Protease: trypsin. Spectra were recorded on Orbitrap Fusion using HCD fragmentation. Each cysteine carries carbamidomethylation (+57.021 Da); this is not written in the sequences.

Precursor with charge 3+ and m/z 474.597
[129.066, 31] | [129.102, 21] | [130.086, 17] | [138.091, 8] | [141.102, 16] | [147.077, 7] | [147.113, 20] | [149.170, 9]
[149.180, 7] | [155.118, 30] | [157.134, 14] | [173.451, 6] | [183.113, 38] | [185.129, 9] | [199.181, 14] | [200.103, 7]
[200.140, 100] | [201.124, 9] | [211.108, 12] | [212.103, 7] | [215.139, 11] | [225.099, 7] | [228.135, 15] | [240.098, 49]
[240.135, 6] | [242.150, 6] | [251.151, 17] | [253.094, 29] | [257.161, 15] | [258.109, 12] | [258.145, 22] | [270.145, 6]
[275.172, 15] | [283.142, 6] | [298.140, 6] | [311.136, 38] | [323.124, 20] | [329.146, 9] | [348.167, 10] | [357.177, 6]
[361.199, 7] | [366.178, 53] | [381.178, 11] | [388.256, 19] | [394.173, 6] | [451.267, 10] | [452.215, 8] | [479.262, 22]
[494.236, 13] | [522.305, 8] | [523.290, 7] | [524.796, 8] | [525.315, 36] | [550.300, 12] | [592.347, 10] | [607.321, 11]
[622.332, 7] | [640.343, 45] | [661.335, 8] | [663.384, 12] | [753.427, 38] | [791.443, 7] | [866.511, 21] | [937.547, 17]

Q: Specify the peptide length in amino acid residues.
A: Peptide length = 12 residues.

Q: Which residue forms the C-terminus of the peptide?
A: Lysine [K].

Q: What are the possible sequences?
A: NLEQALIDHLQK
ID confidence: firm
Could also be: -

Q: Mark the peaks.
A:
* 147.113 = y(1)+
* 275.172 = y(2)+
* 138.091 = y(2)++
* 388.256 = y(3)+
* 525.315 = y(4)+
* 640.343 = y(5)+
* 753.427 = y(6)+
* 866.511 = y(7)+
* 937.547 = y(8)+
* 228.135 = b(2)+
* 357.177 = b(3)+
* 129.102 = y(1)-H2O+
* 130.086 = y(1)-NH3+
* 257.161 = y(2)-H2O+
* 258.145 = y(2)-NH3+
* 622.332 = y(5)-H2O+
* 524.796 = y(9)-NH3++
* 211.108 = b(2)-NH3+
* 200.140 = a(2)+
* 311.136 = internal-EQA-H2O
* 329.146 = internal-EQA
* 366.178 = internal-IDH
* 479.262 = internal-LIDH
* 494.236 = internal-DHLQ

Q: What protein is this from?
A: DUF1016 domain-containing protein (HMPREF0397_0487, D5RBA2), residues 193 to 204.

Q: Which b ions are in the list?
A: b2 and b3.

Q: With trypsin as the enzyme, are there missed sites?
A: No.

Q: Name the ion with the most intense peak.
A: You are looking at a(2)+ at m/z 200.140, which corresponds to the first 2 residues (NL), charge 1+, minus CO.